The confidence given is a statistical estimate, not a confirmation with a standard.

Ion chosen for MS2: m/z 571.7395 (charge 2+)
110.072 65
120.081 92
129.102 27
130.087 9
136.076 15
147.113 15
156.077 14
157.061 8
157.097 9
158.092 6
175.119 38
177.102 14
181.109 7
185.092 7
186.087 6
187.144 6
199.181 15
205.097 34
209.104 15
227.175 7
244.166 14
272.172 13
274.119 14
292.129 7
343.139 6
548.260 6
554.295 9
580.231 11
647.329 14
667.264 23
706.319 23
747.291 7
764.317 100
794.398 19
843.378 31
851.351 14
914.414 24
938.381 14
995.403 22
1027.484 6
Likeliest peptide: FGSSPSNMC(cam)R (0.99)
PTMs: carbamidomethylation on C9
Chemical formula: C45H71N15O16S2
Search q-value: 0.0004
From protein: ubiquitinyl hydrolase 1 (LOC118274484, A0A9R0DTM8)
Position in protein: 1151-1160
Protein's organism: Spodoptera frugiperda
Observed mass: 1141.464 Da
Order taken from the database: N7-C9
Fragment assignments:
mz,ion
764.317,y(6)
120.081,imm F
175.119,y(1)
205.097,b(2)
667.264,y(5)
995.403,y(9)
938.381,y(8)
177.102,a(2)
851.351,y(7)
274.119,b(3)-H2O
580.231,y(4)
157.097,int. SP-CO
292.129,b(3)
747.291,y(6)-NH3
185.092,int. SP
158.092,y(1)-NH3

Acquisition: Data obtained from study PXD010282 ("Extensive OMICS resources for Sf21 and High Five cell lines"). Species listed for the study: Spodoptera frugiperda and Trichoplusia ni. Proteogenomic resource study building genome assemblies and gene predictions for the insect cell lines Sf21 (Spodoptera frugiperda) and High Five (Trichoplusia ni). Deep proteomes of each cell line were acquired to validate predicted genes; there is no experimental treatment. Sample conditions: strain: Sf21; material: cells; extract: tryptic peptides, high pH reversed-phase prefractionated; method: MaxQuant Andromeda peak list, HCD FTMS. Enzyme used for proteolysis: trypsin. Charge deconvolution was applied to those fragments whose charge was readable.